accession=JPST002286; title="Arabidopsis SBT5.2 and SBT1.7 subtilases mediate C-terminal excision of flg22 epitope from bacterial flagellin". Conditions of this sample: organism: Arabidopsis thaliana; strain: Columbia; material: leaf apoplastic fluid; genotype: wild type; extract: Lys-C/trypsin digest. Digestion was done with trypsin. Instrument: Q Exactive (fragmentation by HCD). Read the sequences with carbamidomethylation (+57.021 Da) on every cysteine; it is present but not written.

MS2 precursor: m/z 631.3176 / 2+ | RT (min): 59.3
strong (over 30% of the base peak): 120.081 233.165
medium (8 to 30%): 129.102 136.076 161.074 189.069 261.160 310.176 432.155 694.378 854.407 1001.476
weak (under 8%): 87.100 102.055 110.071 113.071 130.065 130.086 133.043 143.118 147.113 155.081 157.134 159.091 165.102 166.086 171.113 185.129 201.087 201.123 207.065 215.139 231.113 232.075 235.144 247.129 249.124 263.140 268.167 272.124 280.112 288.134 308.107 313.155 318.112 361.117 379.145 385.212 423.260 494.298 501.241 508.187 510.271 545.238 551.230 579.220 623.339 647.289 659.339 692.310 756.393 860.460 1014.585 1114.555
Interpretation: FLFCAEAIYK (tentative); alternatively FLFCAEALYK (tentative)
I/L variants: identical fragment masses.
Observed mass: 1260.621 Da
Peaks accounted for, assuming the first:
- y1, 147.113
- y2, 310.176
- y3, 423.260
- y4, 494.298
- y5, 623.339
- y6, 694.378
- y7, 854.407
- y8, 1001.476
- y8++, 501.241
- y9, 1114.555
- b2, 261.160
- y1-H2O, 129.102
- y1-NH3, 130.086
- a2, 233.165
- internal AI-CO, 157.134
- internal AI, 185.129
- internal AE, 201.087
- internal CA, 232.075
- internal AEA, 272.124
- internal FC-CO, 280.112
- internal FC, 308.107
- internal CAE, 361.117
- internal FCA, 379.145
- internal CAEA, 432.155
- internal FCAE, 508.187
- imm E, 102.055
- imm F, 120.081
- imm C(cam), 133.043
- imm Y, 136.076